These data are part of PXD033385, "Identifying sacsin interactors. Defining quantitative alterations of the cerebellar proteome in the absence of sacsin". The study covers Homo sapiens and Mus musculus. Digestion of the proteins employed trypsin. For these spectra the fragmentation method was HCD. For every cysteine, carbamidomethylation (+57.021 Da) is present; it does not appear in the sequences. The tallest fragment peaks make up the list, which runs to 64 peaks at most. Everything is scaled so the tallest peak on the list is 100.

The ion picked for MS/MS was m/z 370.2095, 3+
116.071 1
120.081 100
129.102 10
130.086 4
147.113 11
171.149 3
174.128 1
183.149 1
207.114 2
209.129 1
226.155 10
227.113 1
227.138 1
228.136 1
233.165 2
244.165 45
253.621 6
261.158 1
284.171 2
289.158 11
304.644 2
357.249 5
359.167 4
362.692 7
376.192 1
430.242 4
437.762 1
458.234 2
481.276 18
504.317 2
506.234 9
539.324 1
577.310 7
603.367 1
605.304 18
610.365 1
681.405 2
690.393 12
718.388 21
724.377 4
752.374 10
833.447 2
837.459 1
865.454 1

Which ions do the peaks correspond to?
120.08 = Imm-F | 129.10 = y1-H2O | 130.09 = y1-NH3 | 147.11 = y1 | 207.11 = a2 | 226.16 = y2-H2O | 227.14 = y2-NH3 | 233.17 = int. FL-CO | 244.17 = y2 | 253.62 = b4++ | 261.16 = int. FL | 357.25 = y3 | 359.17 = int. SRD | 437.76 = y7++ | 458.23 = int. SRDV | 481.28 = y8++ | 504.32 = y4 | 506.23 = b4 | 577.31 = a5 | 605.30 = b5 | 724.38 = a6 | 752.37 = b6 | 837.46 = a7 | 865.45 = b7

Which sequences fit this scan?
FSRDVFLPK
Reliability: high

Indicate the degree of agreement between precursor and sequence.
m/z (calc) = 370.2098; error = -0.9 ppm.

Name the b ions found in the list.
b4, b5, b6 and b7.